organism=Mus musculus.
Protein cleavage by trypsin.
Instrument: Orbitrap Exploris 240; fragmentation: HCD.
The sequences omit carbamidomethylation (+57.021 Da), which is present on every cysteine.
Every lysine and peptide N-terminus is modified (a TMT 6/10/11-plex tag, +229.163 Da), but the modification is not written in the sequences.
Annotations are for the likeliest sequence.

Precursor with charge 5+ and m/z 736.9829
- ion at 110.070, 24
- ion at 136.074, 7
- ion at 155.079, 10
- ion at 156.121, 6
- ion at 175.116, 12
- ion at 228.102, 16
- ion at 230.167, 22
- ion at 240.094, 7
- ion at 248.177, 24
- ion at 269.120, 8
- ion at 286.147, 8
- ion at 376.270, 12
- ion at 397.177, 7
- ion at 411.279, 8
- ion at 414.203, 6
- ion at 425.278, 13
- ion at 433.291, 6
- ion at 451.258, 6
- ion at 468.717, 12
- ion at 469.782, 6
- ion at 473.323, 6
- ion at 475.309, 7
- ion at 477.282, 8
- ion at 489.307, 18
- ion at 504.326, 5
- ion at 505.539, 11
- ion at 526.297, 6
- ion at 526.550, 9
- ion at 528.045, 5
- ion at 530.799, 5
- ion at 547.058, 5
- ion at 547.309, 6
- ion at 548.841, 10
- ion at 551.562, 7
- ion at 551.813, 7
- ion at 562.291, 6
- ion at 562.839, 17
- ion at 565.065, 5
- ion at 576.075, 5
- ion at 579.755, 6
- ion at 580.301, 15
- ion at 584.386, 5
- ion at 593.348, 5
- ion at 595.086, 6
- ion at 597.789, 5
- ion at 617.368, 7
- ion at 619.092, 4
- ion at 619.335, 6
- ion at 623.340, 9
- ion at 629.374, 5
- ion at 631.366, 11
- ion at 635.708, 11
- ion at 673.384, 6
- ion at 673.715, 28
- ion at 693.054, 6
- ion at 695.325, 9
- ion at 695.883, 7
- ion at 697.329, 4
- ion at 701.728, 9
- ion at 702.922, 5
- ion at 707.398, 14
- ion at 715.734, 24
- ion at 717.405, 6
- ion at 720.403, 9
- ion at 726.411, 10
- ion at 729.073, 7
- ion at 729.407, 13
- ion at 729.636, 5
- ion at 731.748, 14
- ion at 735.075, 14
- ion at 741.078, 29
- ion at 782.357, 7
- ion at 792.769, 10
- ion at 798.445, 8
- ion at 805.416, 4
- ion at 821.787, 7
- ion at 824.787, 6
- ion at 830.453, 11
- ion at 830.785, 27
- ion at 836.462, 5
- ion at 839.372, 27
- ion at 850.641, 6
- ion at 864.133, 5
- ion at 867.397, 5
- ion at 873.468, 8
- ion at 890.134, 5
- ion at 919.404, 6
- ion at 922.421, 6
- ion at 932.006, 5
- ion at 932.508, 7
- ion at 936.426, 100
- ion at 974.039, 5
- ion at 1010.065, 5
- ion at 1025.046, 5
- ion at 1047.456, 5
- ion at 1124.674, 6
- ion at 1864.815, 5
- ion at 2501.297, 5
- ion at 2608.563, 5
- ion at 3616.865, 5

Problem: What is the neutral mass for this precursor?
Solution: 3679.878 Da, from (m/z − 1.00728) × 5.

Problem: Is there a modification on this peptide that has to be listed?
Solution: None.

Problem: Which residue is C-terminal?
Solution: Residue: arginine (R).

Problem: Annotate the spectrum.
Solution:
110.07	immonium H
136.07	immonium Y
175.12	y1
230.17	tag ion
269.12	int PGN
397.18	int PGNQ
425.28	b3 2+
451.26	y3
468.72	y8 2+
489.31	b4 2+
562.29	y4-H2O
562.84	b5 2+
580.30	y4
629.37	int GKVD
631.37	b6 2+
673.72	b11 3+
695.33	y5
695.88	b7 2+
707.40	b12 3+
741.08	b13 3+
782.36	y6
830.45	b16 3+
830.79	b16 3+ isotope
839.37	y7
919.40	y8-NH3
936.43	y8
1010.07	b11 2+
1047.46	y9-NH3
1124.67	b5

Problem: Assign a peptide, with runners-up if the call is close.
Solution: KYVQFHEGKVDTTPGNQQPGSDEYLR [99%]

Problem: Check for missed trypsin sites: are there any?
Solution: 2; cleavage was missed after K1 and K9.

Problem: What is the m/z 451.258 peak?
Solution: m/z 451.258 is assigned as y3, that is, the last 3 residues (YLR), charge 1+.

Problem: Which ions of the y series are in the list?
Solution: y1, y3, y4, y5, y6, y7 and y8.

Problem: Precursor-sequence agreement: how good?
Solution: Referenced to the computed m/z of 736.9913, the error is -11.4 ppm.